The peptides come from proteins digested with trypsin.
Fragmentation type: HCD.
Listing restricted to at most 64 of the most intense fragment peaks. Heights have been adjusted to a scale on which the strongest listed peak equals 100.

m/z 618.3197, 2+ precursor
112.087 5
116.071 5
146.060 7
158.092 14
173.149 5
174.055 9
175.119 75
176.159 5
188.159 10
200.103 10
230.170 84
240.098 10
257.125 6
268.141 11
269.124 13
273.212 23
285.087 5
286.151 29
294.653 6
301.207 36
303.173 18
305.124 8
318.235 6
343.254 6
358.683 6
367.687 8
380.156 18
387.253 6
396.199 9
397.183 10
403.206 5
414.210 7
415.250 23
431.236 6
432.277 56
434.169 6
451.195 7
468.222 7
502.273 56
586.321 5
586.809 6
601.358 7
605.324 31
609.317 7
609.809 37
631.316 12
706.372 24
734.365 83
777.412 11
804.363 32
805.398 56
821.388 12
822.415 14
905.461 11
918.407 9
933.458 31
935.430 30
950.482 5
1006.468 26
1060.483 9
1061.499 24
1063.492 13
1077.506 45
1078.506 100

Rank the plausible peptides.
(+229.16)-ANW(+3.99)EAQQR, highly likely, 90%

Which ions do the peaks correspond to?
- y1+, 175.119
- y3+, 431.236
- y4+, 502.273
- y5+, 631.316
- y6+, 821.388
- y7+, 935.430
- y7++, 468.222
- b1+, 301.207
- b2+, 415.250
- b3+, 605.324
- b4+, 734.365
- b5+, 805.398
- b6+, 933.458
- y1-NH3+, 158.092
- y2-NH3+, 286.151
- y3-NH3+, 414.210
- y6-NH3+, 804.363
- y7-NH3+, 918.407
- a1+, 273.212
- a2+, 387.253
- a4+, 706.372
- a5+, 777.412
- a6+, 905.461
- parent-H2O++, 609.317
- parent-NH3++, 609.809
- int(AQ), 200.103
- int(QQ), 257.125
- int(NW(+3.99)), 305.124
- int(NW(+3.99)E), 434.169
- immonium R-NH3, 112.087
- whole tag, 230.170

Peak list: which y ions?
y1, y3, y4, y5, y6 and y7.

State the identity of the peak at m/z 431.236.
Ion y3+ is the peak at m/z 431.236: the last 3 residues (QQR), charge 1+.

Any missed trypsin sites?
There are none.